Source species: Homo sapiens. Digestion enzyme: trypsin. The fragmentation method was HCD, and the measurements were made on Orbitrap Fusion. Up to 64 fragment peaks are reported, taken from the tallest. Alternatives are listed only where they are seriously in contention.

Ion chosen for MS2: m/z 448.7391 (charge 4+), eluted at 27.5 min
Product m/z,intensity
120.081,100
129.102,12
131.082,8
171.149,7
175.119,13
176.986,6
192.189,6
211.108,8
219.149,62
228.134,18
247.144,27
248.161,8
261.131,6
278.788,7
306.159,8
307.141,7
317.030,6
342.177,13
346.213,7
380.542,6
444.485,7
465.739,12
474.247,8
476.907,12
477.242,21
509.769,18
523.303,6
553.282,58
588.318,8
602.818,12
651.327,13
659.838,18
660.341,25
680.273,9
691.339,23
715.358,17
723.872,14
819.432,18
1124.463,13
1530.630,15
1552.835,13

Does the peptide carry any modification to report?
Nope.

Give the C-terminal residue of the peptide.
The residue is arginine (R).

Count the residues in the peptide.
It contains 16 residues.

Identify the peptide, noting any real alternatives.
FVVQNVSAQKDGEKSR
Estimated confidence: very strong

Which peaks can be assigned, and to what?
120.081 = immonium F, 175.119 = y(1), 219.149 = a(2), 228.134 = internal VQ, 247.144 = b(2), 342.177 = internal VQN, 346.213 = b(3), 444.485 = parent-NH3^4, 465.739 = y(8)-NH3^2, 474.247 = y(8)^2, 509.769 = y(9)^2, 553.282 = y(10)^2, 588.318 = b(5), 602.818 = y(11)^2, 651.327 = y(12)-NH3^2, 659.838 = y(12)^2, 660.341 = y(12)^2 iso1, 691.339 = y(6), 715.358 = y(13)-NH3^2, 723.872 = y(13)^2, 819.432 = y(7)

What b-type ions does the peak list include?
b2, b3 and b5.

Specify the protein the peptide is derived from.
Heat shock protein 105 kDa (HSPH1, Q92598), residues 462 to 477.